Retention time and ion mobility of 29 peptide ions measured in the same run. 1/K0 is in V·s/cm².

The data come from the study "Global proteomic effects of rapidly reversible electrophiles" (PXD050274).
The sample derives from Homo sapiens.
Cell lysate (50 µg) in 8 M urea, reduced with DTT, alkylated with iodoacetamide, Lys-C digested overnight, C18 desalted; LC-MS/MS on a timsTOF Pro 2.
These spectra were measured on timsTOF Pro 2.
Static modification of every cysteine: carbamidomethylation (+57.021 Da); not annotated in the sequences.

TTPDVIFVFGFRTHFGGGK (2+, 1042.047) RT 41.5 min; 1/K0 = 1.269
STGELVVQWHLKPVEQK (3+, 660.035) RT 30.7 min; 1/K0 = 0.895
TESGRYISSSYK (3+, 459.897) RT 18.1 min; 1/K0 = 0.780
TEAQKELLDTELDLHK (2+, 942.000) RT 29.2 min; 1/K0 = 1.176
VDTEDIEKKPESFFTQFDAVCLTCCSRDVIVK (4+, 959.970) RT 40.4 min; 1/K0 = 1.110
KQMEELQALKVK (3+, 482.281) RT 23.5 min; 1/K0 = 0.810
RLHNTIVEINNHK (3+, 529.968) RT 17.4 min; 1/K0 = 0.837
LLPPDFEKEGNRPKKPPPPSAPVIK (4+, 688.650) RT 25.0 min; 1/K0 = 1.010
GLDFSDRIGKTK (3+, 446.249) RT 23.8 min; 1/K0 = 0.742
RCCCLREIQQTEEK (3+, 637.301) RT 18.2 min; 1/K0 = 0.899
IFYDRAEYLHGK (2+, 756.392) RT 24.1 min; 1/K0 = 1.047
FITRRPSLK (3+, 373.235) RT 18.2 min; 1/K0 = 0.731
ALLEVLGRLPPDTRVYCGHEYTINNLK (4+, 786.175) RT 37.0 min; 1/K0 = 1.018
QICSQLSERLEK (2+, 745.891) RT 24.1 min; 1/K0 = 1.050
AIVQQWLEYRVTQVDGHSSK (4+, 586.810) RT 34.6 min; 1/K0 = 0.826
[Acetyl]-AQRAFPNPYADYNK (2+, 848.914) RT 30.6 min; 1/K0 = 1.075
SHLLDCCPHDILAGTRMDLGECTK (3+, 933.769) RT 32.2 min; 1/K0 = 1.119
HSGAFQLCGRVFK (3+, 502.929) RT 26.4 min; 1/K0 = 0.837
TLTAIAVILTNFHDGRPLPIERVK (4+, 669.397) RT 44.5 min; 1/K0 = 0.955
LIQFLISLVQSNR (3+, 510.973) RT 49.7 min; 1/K0 = 0.813
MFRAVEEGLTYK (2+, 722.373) RT 28.6 min; 1/K0 = 1.007
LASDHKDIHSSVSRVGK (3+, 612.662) RT 14.0 min; 1/K0 = 0.865
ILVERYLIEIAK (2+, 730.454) RT 38.8 min; 1/K0 = 1.065
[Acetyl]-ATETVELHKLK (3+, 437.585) RT 24.2 min; 1/K0 = 0.729
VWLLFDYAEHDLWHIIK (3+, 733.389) RT 51.4 min; 1/K0 = 0.973
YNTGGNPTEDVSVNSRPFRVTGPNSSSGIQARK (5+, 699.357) RT 25.9 min; 1/K0 = 0.978
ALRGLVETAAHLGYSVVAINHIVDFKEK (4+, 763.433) RT 43.5 min; 1/K0 = 1.005
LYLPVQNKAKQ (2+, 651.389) RT 24.0 min; 1/K0 = 0.987
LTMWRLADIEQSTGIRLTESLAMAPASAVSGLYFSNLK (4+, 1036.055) RT 53.8 min; 1/K0 = 1.250